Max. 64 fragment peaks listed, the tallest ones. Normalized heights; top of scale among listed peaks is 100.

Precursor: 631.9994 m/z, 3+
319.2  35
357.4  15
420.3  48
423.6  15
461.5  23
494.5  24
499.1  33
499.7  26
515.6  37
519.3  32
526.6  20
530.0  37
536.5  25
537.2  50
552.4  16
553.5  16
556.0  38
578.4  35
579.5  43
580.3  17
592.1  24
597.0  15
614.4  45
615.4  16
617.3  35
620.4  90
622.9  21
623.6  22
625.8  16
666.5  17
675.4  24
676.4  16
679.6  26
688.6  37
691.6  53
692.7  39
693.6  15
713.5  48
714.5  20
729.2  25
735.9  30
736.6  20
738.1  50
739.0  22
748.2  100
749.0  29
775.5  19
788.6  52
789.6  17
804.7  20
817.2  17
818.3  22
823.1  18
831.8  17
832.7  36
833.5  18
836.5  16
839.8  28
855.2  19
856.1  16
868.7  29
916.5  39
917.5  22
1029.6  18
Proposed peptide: FRDWAVVLADTTVTSGR [firm]
Precursor mass error: +1.0 ppm
Matched intensity: 24%
Cleavages seen: 7 of 16
Protein: SPRY domain-containing protein 4 (Spryd4, Q4FZT8)
Protein positions: 71-87
Observed mass: 1892.976 Da
Peak assignments:
y3 319.2
y4 420.3
b8^2 494.5
y5 519.3
b9^2 530.0
y6 620.4
b12^2 688.6
b13^2 738.1
b6 775.5
b14^2 788.6
y8 836.5

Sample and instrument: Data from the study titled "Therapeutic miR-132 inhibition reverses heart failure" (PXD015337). organism=Rattus norvegicus. For digestion, trypsin was used. Acquired on Orbitrap Fusion Lumos. Fragment m/z values are accurate only to about 0.5.